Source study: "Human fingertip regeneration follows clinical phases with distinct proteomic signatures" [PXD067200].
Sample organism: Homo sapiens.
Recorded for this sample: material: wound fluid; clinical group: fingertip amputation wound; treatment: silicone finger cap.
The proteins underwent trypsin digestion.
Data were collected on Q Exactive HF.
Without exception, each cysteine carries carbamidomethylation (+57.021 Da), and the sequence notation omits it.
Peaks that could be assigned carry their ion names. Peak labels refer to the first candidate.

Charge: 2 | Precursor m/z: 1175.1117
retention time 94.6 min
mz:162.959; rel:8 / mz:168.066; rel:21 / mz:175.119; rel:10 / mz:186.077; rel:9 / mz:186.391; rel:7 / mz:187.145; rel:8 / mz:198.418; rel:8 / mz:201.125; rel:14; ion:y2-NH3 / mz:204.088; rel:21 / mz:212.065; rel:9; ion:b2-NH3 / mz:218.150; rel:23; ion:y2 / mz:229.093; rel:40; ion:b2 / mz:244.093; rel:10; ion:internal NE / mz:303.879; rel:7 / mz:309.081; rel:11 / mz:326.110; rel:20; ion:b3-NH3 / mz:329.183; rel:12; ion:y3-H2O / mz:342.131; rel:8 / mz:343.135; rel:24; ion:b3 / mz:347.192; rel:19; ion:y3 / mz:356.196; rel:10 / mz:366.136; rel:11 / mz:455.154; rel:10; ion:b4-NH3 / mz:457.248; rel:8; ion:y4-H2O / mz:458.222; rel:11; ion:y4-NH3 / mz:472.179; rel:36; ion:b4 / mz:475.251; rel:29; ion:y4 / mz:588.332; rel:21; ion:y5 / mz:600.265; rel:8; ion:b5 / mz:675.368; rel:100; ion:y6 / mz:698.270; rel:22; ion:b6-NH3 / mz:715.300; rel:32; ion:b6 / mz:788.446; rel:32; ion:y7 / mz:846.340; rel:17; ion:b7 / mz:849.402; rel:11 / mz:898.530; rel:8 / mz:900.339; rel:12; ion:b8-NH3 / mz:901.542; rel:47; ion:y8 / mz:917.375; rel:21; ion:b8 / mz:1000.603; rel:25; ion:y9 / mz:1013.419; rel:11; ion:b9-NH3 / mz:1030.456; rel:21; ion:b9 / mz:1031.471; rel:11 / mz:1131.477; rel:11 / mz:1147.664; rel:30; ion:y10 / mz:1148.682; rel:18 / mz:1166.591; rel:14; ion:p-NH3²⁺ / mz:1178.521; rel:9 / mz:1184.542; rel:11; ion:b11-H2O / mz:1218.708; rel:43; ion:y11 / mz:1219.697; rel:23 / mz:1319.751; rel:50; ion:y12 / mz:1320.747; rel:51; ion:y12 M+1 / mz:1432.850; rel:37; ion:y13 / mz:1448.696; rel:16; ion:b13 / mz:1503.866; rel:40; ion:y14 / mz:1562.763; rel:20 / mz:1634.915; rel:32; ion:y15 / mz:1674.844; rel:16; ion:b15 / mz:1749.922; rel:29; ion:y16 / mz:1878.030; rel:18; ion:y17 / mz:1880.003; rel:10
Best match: NNNEKDMALTAFVLISLQEAK
Chance of being right: 99%
Other possibilities: none found
Elemental formula: C102H169N27O34S | Calculated mass: 2348.2046 Da | Share of listed intensity explained: 80% | Cleavages seen: 18 of 20 | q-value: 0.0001 | Protein match: Complement C3 (C3, P01024) | Protein positions: 1135-1155 | Protein's organism: Homo sapiens | Order not fixed by the main ion series: A20-K21